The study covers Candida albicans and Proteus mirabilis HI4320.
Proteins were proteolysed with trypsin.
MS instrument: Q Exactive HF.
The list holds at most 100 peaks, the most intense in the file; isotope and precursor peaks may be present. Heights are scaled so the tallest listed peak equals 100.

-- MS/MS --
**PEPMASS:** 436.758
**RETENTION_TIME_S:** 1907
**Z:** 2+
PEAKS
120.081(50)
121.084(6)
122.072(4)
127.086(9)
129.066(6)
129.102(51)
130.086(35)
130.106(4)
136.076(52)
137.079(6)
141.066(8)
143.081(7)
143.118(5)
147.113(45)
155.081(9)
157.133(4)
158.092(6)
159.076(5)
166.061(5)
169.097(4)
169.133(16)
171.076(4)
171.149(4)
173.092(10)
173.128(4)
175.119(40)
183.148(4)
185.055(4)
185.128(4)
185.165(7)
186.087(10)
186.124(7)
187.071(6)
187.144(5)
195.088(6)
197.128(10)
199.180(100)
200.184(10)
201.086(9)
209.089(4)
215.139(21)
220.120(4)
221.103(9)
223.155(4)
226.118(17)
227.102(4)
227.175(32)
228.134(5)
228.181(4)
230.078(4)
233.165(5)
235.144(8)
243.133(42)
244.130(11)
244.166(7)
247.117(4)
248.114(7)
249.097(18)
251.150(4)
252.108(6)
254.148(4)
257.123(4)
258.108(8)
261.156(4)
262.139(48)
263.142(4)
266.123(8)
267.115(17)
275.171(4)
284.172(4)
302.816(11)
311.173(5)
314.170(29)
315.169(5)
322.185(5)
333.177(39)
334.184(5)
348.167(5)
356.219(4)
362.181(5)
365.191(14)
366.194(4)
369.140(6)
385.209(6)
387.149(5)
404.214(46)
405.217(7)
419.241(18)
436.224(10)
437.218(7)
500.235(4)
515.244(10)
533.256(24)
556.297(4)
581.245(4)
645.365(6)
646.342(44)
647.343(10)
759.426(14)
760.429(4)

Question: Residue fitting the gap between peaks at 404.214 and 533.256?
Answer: The spacing of 129.042 matches glutamate (E), whose residue mass is 129.043.

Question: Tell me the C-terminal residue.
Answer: Lysine, symbol K.

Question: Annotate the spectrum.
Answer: [(147.113, "y1 +K"), (262.139, "y2 +D"), (333.177, "y3 +A"), (404.214, "y4 +A"), (533.256, "y5 +E"), (646.342, "y6 +L"), (759.426, "y7 +L"), (227.175, "b2 +IL"), (129.102, "y1-H2O"), (130.086, "y1-NH3"), (244.130, "y2-H2O"), (315.169, "y3-H2O"), (515.244, "y5-H2O"), (199.180, "a2"), (258.108, "int. AAD"), (314.170, "int. LEA"), (356.219, "int. LLE"), (385.209, "int. LEAA"), (387.149, "int. EAAD"), (130.106, "y1-H2O 13C"), (200.184, "a2 13C"), (228.181, "b2 13C"), (263.142, "y2 13C"), (334.184, "y3 13C"), (405.217, "y4 13C"), (647.343, "y6 13C"), (760.429, "y7 13C")]

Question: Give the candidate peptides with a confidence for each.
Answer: ILLEAADK (secure)